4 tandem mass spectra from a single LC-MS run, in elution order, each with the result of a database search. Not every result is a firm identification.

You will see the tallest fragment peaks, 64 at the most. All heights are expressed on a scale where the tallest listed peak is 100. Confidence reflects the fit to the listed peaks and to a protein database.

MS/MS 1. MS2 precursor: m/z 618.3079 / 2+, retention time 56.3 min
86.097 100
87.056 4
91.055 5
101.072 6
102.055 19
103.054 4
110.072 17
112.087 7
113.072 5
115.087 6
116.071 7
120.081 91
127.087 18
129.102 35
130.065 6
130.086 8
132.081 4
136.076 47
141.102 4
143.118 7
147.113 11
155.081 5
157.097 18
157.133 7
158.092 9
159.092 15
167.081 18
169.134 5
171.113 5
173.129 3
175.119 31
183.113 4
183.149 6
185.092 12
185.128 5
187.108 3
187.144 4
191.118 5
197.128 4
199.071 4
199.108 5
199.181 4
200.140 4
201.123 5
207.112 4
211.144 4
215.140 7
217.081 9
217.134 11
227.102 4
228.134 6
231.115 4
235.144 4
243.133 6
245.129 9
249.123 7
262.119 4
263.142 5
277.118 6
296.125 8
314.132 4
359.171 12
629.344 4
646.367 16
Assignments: 175.12 y1, 646.37 y5, 185.09 b2, 314.13 b3, 158.09 y1-NH3, 629.34 y5-NH3, 167.08 b2-H2O, 296.13 b3-H2O, 157.10 a2, 199.07 int(SE-H2O), 199.11 int(EP-CO), 200.14 int(NL-CO), 217.08 int(SE), 217.13 int(PF-CO), 227.10 int(EP), 228.13 int(NL), 245.13 int(PF), 249.12 int(EF-CO), 262.12 int(FN), 277.12 int(EF), 359.17 int(PFN), 86.10 L/I immonium, 87.06 N immonium, 102.06 E immonium, 112.09 R-NH3 immonium, 120.08 F immonium
Proposed peptide: PSEFEPFNLR
Confidence: 0.35
Observed mass: 1234.601 Da

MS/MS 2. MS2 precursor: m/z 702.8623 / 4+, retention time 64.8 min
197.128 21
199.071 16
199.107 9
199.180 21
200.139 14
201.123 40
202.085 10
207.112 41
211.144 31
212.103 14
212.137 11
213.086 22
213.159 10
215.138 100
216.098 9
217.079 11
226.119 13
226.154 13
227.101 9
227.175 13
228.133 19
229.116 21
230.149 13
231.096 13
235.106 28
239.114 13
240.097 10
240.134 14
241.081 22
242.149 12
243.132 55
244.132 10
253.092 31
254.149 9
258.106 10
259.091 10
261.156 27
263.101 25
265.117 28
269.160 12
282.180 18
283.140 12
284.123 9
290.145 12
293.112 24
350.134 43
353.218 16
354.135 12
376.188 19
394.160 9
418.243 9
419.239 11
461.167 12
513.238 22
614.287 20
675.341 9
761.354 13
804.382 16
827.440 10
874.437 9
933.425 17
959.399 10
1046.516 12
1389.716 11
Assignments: 261.16 y2, 513.24 y4, 614.29 y5, 761.35 y6, 874.44 y7, 1389.72 y12, 243.13 b2, 244.13 y2-NH3, 215.14 a2, 282.18 int(PLA), 350.13 int(SFD), 353.22 int(PLAA), 376.19 int(FDL)
Proposed peptide: LEESFDLINAGTKPLAAYLFTHDNK selected as M+1
Confidence: 0.90
Observed mass: 2807.420 Da (M+1 peak) | Order not shown by the fragments: L1-E2, E3-K13, P14-Y18, H22-D23, N24-K25

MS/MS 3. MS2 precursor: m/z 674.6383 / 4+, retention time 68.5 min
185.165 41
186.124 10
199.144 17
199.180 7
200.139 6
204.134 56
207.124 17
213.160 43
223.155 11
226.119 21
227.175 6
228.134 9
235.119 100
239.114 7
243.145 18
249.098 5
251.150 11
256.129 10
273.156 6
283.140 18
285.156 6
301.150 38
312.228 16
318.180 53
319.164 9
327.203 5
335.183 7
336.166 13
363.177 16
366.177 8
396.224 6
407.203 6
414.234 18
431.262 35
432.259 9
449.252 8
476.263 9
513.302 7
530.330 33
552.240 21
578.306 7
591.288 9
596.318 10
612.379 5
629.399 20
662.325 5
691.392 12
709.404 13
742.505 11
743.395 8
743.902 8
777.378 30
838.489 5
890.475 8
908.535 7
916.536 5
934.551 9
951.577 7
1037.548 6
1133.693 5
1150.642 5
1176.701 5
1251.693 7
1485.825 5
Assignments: 204.13 y2, 318.18 y3, 431.26 y4, 530.33 y5, 629.40 y6, 243.15 b2, 578.31 b5, 691.39 b6, 186.12 y2-H2O, 301.15 y3-NH3, 414.23 y4-NH3, 513.30 y5-NH3, 612.38 y6-NH3, 226.12 b2-NH3, 285.16 int(LNG), 312.23 int(LVV), 327.20 int(VLN), 336.17 int(PHT), 363.18 int(PQH), 366.18 int(HID), 449.25 int(PHTI), 476.26 int(LPQH), 591.29 int(PQHID), 596.32 int(PHTIF), 662.33 int(PQHIDA), 709.40 int(PHTIFL)
Proposed peptide: [Carbamyl]-AKPHTIFLPQHIDADLILVVLNGK
Confidence: 0.35
Observed mass: 2694.524 Da

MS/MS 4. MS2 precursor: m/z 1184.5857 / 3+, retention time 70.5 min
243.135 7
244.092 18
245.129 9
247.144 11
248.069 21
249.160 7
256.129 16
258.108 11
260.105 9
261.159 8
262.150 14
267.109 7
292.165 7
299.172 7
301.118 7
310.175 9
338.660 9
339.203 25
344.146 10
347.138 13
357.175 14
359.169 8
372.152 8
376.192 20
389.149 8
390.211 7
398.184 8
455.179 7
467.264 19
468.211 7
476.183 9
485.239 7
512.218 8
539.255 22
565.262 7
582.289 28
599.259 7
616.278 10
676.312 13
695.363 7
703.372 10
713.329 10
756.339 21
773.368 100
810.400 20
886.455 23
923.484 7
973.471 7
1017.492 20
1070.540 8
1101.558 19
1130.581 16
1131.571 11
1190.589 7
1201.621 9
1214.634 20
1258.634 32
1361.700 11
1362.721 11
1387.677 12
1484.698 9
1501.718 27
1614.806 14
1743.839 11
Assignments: 262.15 y2, 376.19 y3, 539.26 y4, 676.31 y5, 338.66 y5^2+, 773.37 y6, 886.46 y7, 1017.49 y8, 1130.58 y9, 1201.62 y10, 1258.63 y11, 1387.68 y12, 1501.72 y13, 1614.81 y14, 1743.84 y15, 292.17 b2, 1101.56 b9, 1214.63 b10, 1361.70 b11, 245.13 y2-NH3, 359.17 y3-NH3, 756.34 y6-NH3, 1484.70 y13-NH3, 243.14 int(EI), 244.09 int(QD), 247.14 int(FV), 248.07 int(SC[Carbamidomethyl]), 258.11 int(EGA), 260.11 int(C[Carbamidomethyl]V), 261.16 int(LF), 339.20 int(PQL), 344.15 int(DLD), 347.14 int(VSC[Carbamidomethyl]), 357.18 int(LQD), 372.15 int(NEGA), 389.15 int(C[Carbamidomethyl]VE), 398.18 int(PHY), 467.26 int(PQLQ), 476.18 int(SC[Carbamidomethyl]VE), 582.29 int(PQLQD), 599.26 int(PHYNS)
Proposed peptide: KYPQLQDLDLFVSC[Carbamidomethyl]VEINEGALMLPHYNSR selected as M+2
Confidence: 0.99
Observed mass: 3550.735 Da (M+2 peak) | Order not shown by the fragments: K1-Y2, P3-D9, V12-V15, S29-R30

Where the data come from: Protease for the digest: trypsin. Fragmentation used: HCD.